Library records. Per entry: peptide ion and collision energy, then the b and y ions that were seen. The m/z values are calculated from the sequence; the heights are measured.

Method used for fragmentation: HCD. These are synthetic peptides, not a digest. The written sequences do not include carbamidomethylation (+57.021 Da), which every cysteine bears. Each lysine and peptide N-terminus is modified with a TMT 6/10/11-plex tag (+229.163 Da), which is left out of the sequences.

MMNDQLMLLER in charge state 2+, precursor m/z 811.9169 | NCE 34
175.119 999 y1
304.162 110 y2
361.211 639 b1
417.246 160 y3
492.251 250 b2
509.273 20 y8(2+)
530.330 120 y4
606.294 150 b3
661.370 90 y5
721.321 819 b4
774.454 90 y6
849.380 400 b5
902.513 649 y7
962.464 390 b6
1017.540 60 y8
1093.504 290 b7
1131.583 120 y9
1206.588 160 b8
1262.623 170 y10
1319.672 60 b9

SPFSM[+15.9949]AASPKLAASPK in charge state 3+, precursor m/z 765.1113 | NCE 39
316.202 100 y4(2+)
317.202 999 b1
376.276 220 y1
414.255 10 b2
473.328 759 y2
560.361 250 y3
561.323 80 b3
586.892 20 y7(2+)
631.398 190 y4
635.418 490 y8(2+)
648.355 110 b4
678.934 170 y9(2+)
702.435 210 y5
714.453 80 y10(2+)
739.908 30 b10(2+)
749.971 90 y11(2+)
795.391 20 b5
796.450 30 b11(2+)
815.519 110 y6
831.968 20 b12(2+)
866.428 20 b6
867.005 10 y13(2+)
867.487 20 b13(2+)
911.003 20 b14(2+)
937.465 20 b7
989.066 30 y15(2+)
1024.497 20 b8
1172.777 10 y7
1269.829 40 y8
1356.861 20 y9

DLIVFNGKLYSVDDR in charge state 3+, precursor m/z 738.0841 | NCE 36
175.119 539 y1
290.146 999 y2
345.197 280 b1
405.173 30 y3
458.281 250 b2
571.365 280 b3
591.273 40 y5
612.843 10 y8(2+)
641.354 50 y9(2+)
670.434 200 b4
673.416 150 b8(2+)
698.375 30 y10(2+)
729.958 110 b9(2+)
754.337 60 y6
771.909 80 y11(2+)
811.490 60 b10(2+)
817.502 60 b5
821.444 70 y12(2+)
855.006 60 b11(2+)
867.421 40 y7
877.986 30 y13(2+)
904.540 20 b12(2+)
931.545 20 b6
934.528 60 y14(2+)
962.053 290 b13(2+)
1019.567 110 b14(2+)

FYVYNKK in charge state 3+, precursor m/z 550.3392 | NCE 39
367.270 140 y2(2+)
376.276 949 y1
377.239 999 b1
424.292 330 y3(2+)
505.824 739 y4(2+)
540.302 909 b2
555.358 559 y5(2+)
636.889 839 y6(2+)
637.371 569 b6(2+)
639.370 679 b3
733.534 90 y2
802.434 250 b4
847.577 200 y3
916.477 180 b5
1010.640 210 y4